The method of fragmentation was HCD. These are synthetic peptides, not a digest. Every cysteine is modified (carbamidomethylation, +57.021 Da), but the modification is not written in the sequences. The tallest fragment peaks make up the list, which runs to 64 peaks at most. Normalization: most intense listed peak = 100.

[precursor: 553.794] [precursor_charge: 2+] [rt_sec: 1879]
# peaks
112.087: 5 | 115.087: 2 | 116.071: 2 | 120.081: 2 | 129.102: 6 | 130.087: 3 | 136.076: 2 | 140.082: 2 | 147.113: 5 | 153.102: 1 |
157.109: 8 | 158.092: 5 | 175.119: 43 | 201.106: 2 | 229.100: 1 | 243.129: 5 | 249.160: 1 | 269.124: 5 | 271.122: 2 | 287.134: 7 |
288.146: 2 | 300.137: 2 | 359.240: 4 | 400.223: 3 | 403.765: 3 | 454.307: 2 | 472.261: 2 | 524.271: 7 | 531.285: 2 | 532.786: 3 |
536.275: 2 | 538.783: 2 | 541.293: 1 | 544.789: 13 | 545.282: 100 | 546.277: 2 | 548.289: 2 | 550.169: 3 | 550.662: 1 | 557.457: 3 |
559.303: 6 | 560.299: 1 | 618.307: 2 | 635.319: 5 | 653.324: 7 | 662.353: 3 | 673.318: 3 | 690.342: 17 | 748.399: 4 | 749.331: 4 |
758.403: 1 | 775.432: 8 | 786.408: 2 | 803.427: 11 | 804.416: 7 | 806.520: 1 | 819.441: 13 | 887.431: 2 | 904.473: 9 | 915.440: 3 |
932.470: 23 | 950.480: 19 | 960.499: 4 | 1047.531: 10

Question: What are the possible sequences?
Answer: RMALSMIER 0.99

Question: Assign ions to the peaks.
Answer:
112.087 R-NH3 immonium
157.109 y1-H2O
158.092 y1-NH3
175.119 y1
271.122 b2-NH3
287.134 y2-NH3
288.146 b2
400.223 y3-NH3
541.293 b5-H2O
544.789 precursor-H2O(2+)
545.282 precursor-NH3(2+)
548.289 y4
559.303 b5
635.319 y5
662.353 a6
673.318 b6-NH3
690.342 b6
748.399 y6
775.432 a7
786.408 b7-NH3
803.427 b7
819.441 y7
904.473 a8
915.440 b8-NH3
932.470 b8
950.480 y8

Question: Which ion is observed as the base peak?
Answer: m/z 545.282, ion precursor-NH3(2+), the whole peptide after loss of ammonia.

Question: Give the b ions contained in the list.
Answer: b2, b5, b6, b7 and b8.